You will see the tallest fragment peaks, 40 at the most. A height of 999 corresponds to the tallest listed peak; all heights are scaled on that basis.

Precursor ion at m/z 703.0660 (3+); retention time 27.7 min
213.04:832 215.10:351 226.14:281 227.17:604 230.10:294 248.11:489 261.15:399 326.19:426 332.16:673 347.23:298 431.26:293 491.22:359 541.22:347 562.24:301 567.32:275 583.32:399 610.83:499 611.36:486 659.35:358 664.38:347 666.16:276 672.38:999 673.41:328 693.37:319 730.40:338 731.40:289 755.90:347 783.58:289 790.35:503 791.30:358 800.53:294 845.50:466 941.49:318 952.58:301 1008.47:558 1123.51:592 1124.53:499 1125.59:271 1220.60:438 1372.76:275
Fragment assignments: y2 at 248.11, y3 at 347.23, y6 at 672.38, y7 at 800.53, y12 at 1372.76, y13^2 at 755.90, y16^2 at 941.49, b2 at 227.17, y2-18 at 230.10, y7-17 at 783.58, y6 iso1 at 673.41
Best hit: LLEEIHAMKELKPDIVTK
Certainty: strong, 90%
Formula: C95H163N23O28S; Calculated mass: 2106.1759 Da; Mass error: +0.1 ppm; Intensity explained: 28%; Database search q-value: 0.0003; Protein: Serum response factor-binding protein 1 (SRFBP1, Q8NEF9); Precursor neutral mass: 2106.176 Da; Order taken from the database: E3-I5, A7-L11, P13-I15, T17-K18

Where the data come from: Sample source (organism): Homo sapiens. Sample conditions: strain: HEK293A; material: cells; genotype: co-transfected NTD-RRP1B and CTD-PP1g split TurboID; treatment: biotin labeling; time: 4 h biotin labeling; extract: streptavidin affinity purification, on-bead digestion. Enzymatic digestion was performed using trypsin. Mass spectrometer: LTQ Orbitrap. Fragmentation method: HCD. The fragment scans are low resolution (about ±0.5 m/z).